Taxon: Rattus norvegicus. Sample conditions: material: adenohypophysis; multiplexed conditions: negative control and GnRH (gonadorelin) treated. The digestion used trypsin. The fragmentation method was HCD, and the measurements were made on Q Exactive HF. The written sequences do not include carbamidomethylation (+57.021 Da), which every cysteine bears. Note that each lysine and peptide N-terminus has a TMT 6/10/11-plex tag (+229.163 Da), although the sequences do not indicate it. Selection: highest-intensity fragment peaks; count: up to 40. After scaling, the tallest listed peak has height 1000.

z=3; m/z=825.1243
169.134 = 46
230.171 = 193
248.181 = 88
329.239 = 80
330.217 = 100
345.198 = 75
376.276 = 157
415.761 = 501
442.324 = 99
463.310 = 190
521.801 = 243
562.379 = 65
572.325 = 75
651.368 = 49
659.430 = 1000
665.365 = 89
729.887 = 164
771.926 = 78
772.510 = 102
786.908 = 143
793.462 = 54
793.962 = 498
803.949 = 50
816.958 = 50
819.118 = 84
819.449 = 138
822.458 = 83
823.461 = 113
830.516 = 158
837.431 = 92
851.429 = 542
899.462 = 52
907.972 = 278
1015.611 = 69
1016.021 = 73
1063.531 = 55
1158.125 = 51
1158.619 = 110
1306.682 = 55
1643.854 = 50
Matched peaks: y1 376.276 | y2 463.310 | y3 562.379 | y4 659.430 | y4++ 330.217 | y5 772.510 | y12 1643.854 | b3 830.516 | b3++ 415.761 | b5++ 521.801 | b6++ 572.325 | b7++ 665.365 | b8++ 729.887 | b9++ 786.908 | b10++ 851.429 | b11++ 907.972 | b11-NH3++ 899.462 | precursor-H2O+++ 819.118 | precursor-NH3+++ 819.449 | tag ion 230.171
Leading candidate: KQDPDTWENELPVSK 99%
Chemical formula: C102[13C]12H180N23[15N]3O34
Precursor error: +1.7 ppm
Matched intensity: 70%
Backbone bonds with an ion: 11 of 14
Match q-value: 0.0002